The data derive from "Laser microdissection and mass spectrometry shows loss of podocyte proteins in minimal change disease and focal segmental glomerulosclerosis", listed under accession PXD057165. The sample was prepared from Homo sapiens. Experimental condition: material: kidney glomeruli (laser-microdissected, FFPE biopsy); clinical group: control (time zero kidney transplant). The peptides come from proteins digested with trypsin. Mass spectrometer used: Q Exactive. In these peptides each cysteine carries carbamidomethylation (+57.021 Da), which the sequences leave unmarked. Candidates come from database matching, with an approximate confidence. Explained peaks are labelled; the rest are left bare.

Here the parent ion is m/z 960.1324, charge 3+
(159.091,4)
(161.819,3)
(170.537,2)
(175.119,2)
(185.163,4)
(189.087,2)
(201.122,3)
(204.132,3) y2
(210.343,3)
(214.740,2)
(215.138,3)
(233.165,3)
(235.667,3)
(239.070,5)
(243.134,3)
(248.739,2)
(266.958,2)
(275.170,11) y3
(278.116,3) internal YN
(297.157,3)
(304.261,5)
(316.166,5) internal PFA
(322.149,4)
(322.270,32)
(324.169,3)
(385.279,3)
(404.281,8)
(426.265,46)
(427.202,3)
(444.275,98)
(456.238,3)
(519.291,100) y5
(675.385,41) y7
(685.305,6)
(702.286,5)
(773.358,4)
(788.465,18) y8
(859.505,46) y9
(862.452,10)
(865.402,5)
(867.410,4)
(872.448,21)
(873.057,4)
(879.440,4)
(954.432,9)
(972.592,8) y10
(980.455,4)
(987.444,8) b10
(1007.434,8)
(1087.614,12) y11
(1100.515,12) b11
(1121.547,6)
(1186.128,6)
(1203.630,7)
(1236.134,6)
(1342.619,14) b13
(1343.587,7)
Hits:
1) FGSAMAHLGDLNQDGYNDIAIGVPFAGK 0.90
Modified residues: none; Cleavages seen: 11 of 27; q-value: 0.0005; From protein: Integrin alpha-8 (ITGA8, P53708); Location: 386-413; Taxon: Homo sapiens